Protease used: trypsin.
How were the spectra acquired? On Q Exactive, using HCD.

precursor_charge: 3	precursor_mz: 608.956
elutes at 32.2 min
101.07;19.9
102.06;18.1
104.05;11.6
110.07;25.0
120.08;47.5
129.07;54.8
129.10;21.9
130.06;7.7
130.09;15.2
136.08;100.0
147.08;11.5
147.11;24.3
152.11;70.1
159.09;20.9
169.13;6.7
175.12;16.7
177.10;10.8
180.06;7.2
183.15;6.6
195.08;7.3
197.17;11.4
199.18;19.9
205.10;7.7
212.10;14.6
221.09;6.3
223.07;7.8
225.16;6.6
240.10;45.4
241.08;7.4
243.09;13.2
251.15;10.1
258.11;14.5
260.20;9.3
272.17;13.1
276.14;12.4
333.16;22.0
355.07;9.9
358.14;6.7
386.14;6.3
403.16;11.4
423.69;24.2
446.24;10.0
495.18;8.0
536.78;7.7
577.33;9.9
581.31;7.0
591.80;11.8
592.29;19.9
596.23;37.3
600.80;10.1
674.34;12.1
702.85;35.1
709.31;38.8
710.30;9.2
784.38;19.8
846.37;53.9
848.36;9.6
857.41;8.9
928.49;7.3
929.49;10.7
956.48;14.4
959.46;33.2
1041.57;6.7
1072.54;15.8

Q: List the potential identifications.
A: EQYGFQLLHLTC[Carbamidomethyl]C[Carbamidomethyl]R - very high

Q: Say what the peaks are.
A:
101.07: Q immonium
102.06: a(1)
110.07: H immonium
120.08: F immonium
136.08: Y immonium
175.12: y(1)
177.10: int GF-CO
205.10: int GF
221.09: int YG
240.10: b(2)-H2O
241.08: b(2)-NH3
251.15: int LH
258.11: b(2)
276.14: int FQ
333.16: int GFQ
403.16: b(3)-H2O
423.69: y(6)++
446.24: int GFQL
495.18: y(3)
536.78: y(8)++
591.80: y(9)-H2O++
592.29: y(9)-NH3++
596.23: y(4)
600.80: y(9)++
674.34: y(10)++
702.85: y(11)++
709.31: y(5)
784.38: y(12)++
846.37: y(6)
959.46: y(7)
1072.54: y(8)

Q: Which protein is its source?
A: Putative acid--amine ligase YgiC (ygiC, P0ADT7), residues 167 to 180.

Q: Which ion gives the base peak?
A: The peak at m/z 136.08 is Y immonium: the immonium ion of tyrosine.